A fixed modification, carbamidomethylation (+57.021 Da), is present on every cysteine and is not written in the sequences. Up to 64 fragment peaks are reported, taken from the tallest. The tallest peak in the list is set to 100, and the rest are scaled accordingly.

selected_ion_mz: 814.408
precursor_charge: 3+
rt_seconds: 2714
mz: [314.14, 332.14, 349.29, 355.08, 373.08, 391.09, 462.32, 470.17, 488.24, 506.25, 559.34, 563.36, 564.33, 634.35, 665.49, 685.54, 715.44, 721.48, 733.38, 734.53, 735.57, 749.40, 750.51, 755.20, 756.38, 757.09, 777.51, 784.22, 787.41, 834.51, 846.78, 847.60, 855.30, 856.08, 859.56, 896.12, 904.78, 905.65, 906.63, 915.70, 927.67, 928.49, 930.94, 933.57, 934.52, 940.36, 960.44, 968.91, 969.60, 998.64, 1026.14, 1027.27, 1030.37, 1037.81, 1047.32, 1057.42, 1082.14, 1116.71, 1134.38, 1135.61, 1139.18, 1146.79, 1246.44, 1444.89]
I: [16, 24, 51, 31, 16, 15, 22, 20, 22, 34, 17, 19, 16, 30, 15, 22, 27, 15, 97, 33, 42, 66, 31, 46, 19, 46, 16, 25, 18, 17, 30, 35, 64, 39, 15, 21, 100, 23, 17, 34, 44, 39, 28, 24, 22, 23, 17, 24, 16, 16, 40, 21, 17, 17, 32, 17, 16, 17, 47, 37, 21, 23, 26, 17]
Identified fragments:
- 349.29: y3
- 462.32: y4
- 563.36: y5
- 749.40: y7
- 755.20: y13^2
- 855.30: y15^2
- 904.78: y16^2
- 968.91: y17^2
- 1026.14: y18^2
- 1134.38: y20^2
- 391.09: b4
- 506.25: b5
- 634.35: b6
- 733.38: b7
- 834.51: b8
- 933.57: b9
- 846.78: b15^2
- 940.36: b17^2
- 1047.32: b19^2
- 332.14: y3-17
- 373.08: b4-18
- 488.24: b5-18
- 715.44: b7-18
- 930.94: b17-18^2
- 1139.18: b21-18^2
- 734.53: b7+i
- 750.51: y7+i
Peptide candidates: {"SSSEDKVTVNFINRDGETLTTK": "99%"}
Modifications: none
Molecular formula: C102H169N29O40
Calculated mass: 2440.2082 Da
Bonds covered: 11 of 21
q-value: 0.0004
Source protein: Adrenodoxin (FDX1, P29330)
Position in protein: 1-22
Protein's organism: Ovis aries

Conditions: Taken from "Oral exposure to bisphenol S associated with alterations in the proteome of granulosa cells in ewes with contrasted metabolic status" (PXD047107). The sample was taken from Ovis aries. Sample conditions: strain: Ile-de-France; material: granulosa cells from preovulatory follicles; fraction: gel band 4. The protein sample was treated with trypsin for digestion. Note that the instrument was LTQ Orbitrap Velos. Fragment masses are of low resolution, good to about 0.5 m/z.